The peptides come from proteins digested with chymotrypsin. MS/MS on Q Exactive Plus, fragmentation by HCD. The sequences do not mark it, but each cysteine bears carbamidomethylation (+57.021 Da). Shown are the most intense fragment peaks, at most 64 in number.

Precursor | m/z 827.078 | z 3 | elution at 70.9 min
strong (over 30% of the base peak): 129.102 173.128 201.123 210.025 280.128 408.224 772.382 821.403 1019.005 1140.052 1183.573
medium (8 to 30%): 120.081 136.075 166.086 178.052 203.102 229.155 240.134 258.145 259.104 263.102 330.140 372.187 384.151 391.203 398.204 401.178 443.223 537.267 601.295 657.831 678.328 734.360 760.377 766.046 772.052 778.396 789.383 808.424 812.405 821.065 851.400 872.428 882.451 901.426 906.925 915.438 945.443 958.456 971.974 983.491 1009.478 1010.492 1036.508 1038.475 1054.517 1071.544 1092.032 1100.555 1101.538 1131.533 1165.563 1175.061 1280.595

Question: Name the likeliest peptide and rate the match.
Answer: ISGNAASDKNIKDGVCAQIEKNF
Confidence: confident, 99%

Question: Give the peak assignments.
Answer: imm F (120.08) | y1 (166.09) | a2 (173.13) | b2 (201.12) | b3-H2O (240.13) | b3 (258.15) | SGN internal (259.10) | y2-NH3 (263.10) | y2 (280.13) | SGNA internal (330.14) | b4 (372.19) | y3-NH3 (391.20) | y3 (408.22) | b5 (443.22) | y4 (537.27) | b7 (601.30) | b13++ (657.83) | y21+++ (760.38) | y6 (778.40) | y22+++ (789.38) | p-H2O+++ (821.07) | p-NH3+++ (821.40) | b17++ (851.40) | y15++ (882.45) | b18-NH3++ (906.93) | b18++ (915.44) | b10 (958.46) | b19++ (971.97) | y17++ (983.49) | y8 (1009.48) | y18-NH3++ (1010.49) | y18++ (1019.01) | b20++ (1036.51) | y19++ (1054.52) | b11 (1071.54) | b21-NH3++ (1092.03) | b21++ (1100.56) | y21-NH3++ (1131.53) | y21++ (1140.05) | y10 (1165.56) | y22-NH3++ (1175.06) | y22++ (1183.57) | y11 (1280.60)